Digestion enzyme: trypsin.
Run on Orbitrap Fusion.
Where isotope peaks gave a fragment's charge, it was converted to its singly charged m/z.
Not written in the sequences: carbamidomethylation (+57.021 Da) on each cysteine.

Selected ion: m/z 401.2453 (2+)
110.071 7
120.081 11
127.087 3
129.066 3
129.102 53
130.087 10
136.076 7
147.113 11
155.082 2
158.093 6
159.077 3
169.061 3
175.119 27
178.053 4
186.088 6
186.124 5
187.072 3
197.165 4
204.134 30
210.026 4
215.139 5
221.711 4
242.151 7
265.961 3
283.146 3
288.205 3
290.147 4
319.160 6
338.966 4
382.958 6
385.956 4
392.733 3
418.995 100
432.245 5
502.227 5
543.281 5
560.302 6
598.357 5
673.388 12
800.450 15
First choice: KLQLDGK - firm, 99%
PTMs: none | Intensity explained: 37% | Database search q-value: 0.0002 | Precursor neutral mass: 800.476 Da
Fragment matches:
110.071 7 ?
120.081 11 ?
127.087 3 ?
129.066 3 ?
129.102 53 y1-H2O
130.087 10 y1-NH3
136.076 7 ?
147.113 11 y1
155.082 2 ?
158.093 6 ?
159.077 3 ?
169.061 3 ?
175.119 27 ?
178.053 4 ?
186.088 6 ?
186.124 5 y2-H2O
187.072 3 ?
197.165 4 ?
204.134 30 y2
210.026 4 ?
215.139 5 ?
221.711 4 ?
242.151 7 ?
265.961 3 ?
283.146 3 ?
288.205 3 ?
290.147 4 ?
319.160 6 y3
338.966 4 ?
382.958 6 ?
385.956 4 ?
392.733 3 prec-NH3^2
418.995 100 ?
432.245 5 y4
502.227 5 ?
543.281 5 y5-NH3
560.302 6 y5
598.357 5 b5
673.388 12 y6
800.450 15 ?